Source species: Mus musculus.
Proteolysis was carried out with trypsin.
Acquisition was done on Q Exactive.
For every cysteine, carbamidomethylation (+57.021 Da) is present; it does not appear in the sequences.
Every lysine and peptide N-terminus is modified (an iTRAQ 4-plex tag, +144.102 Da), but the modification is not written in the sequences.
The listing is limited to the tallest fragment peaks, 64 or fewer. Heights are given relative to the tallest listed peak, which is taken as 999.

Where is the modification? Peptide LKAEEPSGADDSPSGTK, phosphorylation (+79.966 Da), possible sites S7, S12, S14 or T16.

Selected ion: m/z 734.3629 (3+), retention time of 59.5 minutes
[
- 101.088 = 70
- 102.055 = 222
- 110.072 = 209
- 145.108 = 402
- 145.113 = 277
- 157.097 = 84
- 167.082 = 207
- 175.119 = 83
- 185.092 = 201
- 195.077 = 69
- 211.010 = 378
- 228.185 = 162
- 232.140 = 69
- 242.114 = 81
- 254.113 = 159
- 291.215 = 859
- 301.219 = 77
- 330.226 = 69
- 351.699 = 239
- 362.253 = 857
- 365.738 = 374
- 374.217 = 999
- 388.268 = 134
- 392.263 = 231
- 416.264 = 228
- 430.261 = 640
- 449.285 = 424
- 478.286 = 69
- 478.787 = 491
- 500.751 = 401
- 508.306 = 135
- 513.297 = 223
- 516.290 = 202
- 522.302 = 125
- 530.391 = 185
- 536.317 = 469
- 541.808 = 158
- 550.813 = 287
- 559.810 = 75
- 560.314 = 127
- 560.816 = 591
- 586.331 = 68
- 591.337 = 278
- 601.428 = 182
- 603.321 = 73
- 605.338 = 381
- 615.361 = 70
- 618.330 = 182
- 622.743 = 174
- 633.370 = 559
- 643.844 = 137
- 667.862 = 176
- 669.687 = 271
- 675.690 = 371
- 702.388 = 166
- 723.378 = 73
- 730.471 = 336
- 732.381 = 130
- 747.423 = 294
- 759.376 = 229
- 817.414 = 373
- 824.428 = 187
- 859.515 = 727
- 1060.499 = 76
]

It is on S12, making the peptide LKAEEPSGADDS[+79.9663]PSGTK. Ion(s) y4 at 536.317 and y5 at 633.370: match for S12, no match for S14. y3 at 449.285, y4 at 536.317 and y5 at 633.370 will fit S12 but will not fit T16. The modification must be on S12, not on S7, to fit b7++ at 522.302, b8++ at 550.813 and b10++ at 643.844.

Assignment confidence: 99%
Assignments: y1 at 291.22; b5 at 859.52; b5++ at 430.26; y5 at 633.37; b6++ at 478.79; y4 at 536.32; y3 at 449.29; whole tag at 145.11; b4++ at 365.74; y7-H3PO4 at 817.41; b4 at 730.47; b8++ at 550.81; y6-H3PO4++ at 351.70; y2 at 392.26; b7-H2O++ at 513.30; imm(E) at 102.06; int. PS-H2O at 167.08; int. PS at 185.09; b2 at 530.39; b3 at 601.43; y6-H3PO4 at 702.39; b8-H2O++ at 541.81; b10++ at 643.84; b7++ at 522.30; int. PS-CO at 157.10; int. PSG at 242.11; b3++ at 301.22; y10-H3PO4 at 1060.50; y5-H2O at 615.36; b9++ at 586.33